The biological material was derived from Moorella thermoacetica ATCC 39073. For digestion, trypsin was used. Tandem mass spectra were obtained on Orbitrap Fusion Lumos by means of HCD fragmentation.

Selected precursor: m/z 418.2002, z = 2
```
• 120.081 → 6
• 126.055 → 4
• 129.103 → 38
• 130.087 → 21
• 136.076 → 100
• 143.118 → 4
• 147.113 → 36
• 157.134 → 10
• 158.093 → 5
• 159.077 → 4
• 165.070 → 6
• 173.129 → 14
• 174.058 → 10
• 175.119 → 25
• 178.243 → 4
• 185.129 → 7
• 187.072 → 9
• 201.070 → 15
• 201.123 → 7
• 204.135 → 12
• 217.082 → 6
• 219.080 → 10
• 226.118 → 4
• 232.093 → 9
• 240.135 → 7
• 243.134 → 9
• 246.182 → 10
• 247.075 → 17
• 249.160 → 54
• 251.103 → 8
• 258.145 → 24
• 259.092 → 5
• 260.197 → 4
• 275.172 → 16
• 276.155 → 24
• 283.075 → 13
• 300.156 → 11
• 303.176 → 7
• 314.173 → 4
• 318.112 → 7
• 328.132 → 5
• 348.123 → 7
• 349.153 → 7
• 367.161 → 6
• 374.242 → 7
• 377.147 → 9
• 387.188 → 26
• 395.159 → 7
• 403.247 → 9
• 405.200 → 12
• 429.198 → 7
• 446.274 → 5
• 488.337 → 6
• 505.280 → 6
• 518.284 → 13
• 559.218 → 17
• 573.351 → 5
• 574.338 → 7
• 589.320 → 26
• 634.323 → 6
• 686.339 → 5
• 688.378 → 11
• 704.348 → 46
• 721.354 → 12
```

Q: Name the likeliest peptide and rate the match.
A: MDALEEK
Chance of being right: 90%
Runners-up: none close

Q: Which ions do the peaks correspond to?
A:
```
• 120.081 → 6 ?
• 126.055 → 4 ?
• 129.103 → 38 y1-H2O
• 130.087 → 21 y1-NH3
• 136.076 → 100 ?
• 143.118 → 4 ?
• 147.113 → 36 y1
• 157.134 → 10 ?
• 158.093 → 5 ?
• 159.077 → 4 ?
• 165.070 → 6 ?
• 173.129 → 14 ?
• 174.058 → 10 ?
• 175.119 → 25 ?
• 178.243 → 4 ?
• 185.129 → 7 ?
• 187.072 → 9 ?
• 201.070 → 15 ?
• 201.123 → 7 ?
• 204.135 → 12 ?
• 217.082 → 6 ?
• 219.080 → 10 a2
• 226.118 → 4 ?
• 232.093 → 9 ?
• 240.135 → 7 ?
• 243.134 → 9 ?
• 246.182 → 10 ?
• 247.075 → 17 b2
• 249.160 → 54 ?
• 251.103 → 8 ?
• 258.145 → 24 y2-H2O
• 259.092 → 5 ?
• 260.197 → 4 ?
• 275.172 → 16 ?
• 276.155 → 24 y2
• 283.075 → 13 ?
• 300.156 → 11 internal DAL
• 303.176 → 7 ?
• 314.173 → 4 internal ALE
• 318.112 → 7 b3
• 328.132 → 5 ?
• 348.123 → 7 ?
• 349.153 → 7 ?
• 367.161 → 6 ?
• 374.242 → 7 ?
• 377.147 → 9 ?
• 387.188 → 26 y3-H2O
• 395.159 → 7 ?
• 403.247 → 9 ?
• 405.200 → 12 y3
• 429.198 → 7 internal DALE
• 446.274 → 5 ?
• 488.337 → 6 ?
• 505.280 → 6 ?
• 518.284 → 13 y4
• 559.218 → 17 ?
• 573.351 → 5 ?
• 574.338 → 7 ?
• 589.320 → 26 y5
• 634.323 → 6 ?
• 686.339 → 5 y6-H2O
• 688.378 → 11 ?
• 704.348 → 46 y6
• 721.354 → 12 ?
```
Probable co-eluting peptide: LSEMVAGK, charge 2, m/z 417.72; its peaks: b2 at 201.123 | y2 at 204.135 | y3 at 275.172 | y4 at 374.242 | y5 at 505.280 | y6 at 634.323 | y7 at 721.354